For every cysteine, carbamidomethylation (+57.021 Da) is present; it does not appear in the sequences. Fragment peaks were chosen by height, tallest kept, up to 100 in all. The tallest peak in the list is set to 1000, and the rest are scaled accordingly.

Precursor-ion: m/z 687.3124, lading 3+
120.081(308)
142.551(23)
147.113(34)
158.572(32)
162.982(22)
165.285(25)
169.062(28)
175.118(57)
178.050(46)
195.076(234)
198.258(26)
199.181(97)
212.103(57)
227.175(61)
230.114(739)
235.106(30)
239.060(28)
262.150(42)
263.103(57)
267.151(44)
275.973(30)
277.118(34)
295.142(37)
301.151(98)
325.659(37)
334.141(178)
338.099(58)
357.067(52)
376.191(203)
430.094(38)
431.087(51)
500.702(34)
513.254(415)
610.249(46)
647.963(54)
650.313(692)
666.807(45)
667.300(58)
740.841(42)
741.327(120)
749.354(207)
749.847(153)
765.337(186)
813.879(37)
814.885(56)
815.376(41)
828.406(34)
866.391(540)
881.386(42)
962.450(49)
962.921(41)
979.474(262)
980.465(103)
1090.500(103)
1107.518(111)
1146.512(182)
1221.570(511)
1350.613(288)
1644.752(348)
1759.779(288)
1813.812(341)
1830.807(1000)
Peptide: TQADFFENQLTDHHNSR
Estimated probability: 0.99
Formula: C87H126N28O31 | Matched intensity: 81% | Source protein: JNK-interacting protein 3 (LOC113506656, A0A7E5WWT9) | Organism: Trichoplusia ni | Observed mass: 2058.915 Da | Residues whose order the peaks leave open: T1-Q2
Peaks accounted for: 1830.807 = y15, 230.114 = b2, 650.313 = y5, 866.391 = y7, 1221.570 = y10, 513.254 = y4, 1644.752 = y13, 1813.812 = y15-NH3, 120.081 = imm(F), 1350.613 = y11, 1759.779 = y14, 979.474 = y8, 749.354 = y12++, 376.191 = y3, 765.337 = y6, 334.141 = internal ADF, 1107.518 = y9, 1090.500 = y9-NH3, 301.151 = b3, 667.300 = y11-NH3++, 212.103 = b2-H2O, 263.103 = internal DF, 175.118 = y1, 962.450 = y8-NH3, 666.807 = y11-H2O++, 267.151 = internal FF-CO, 262.150 = y2, 740.841 = y12-NH3++, 295.142 = internal FF, 813.879 = y13-H2O++, 325.659 = y5++, 277.118 = internal FE, 235.106 = internal DF-CO

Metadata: The study covers Spodoptera frugiperda and Trichoplusia ni. Conditions of this sample: strain: High Five; material: cells; extract: tryptic peptides, high pH reversed-phase prefractionated; method: MaxQuant Andromeda peak list, HCD FTMS. Cleavage enzyme: trypsin. Fragment peaks have been charge-reduced to 1+ wherever their charge could be determined.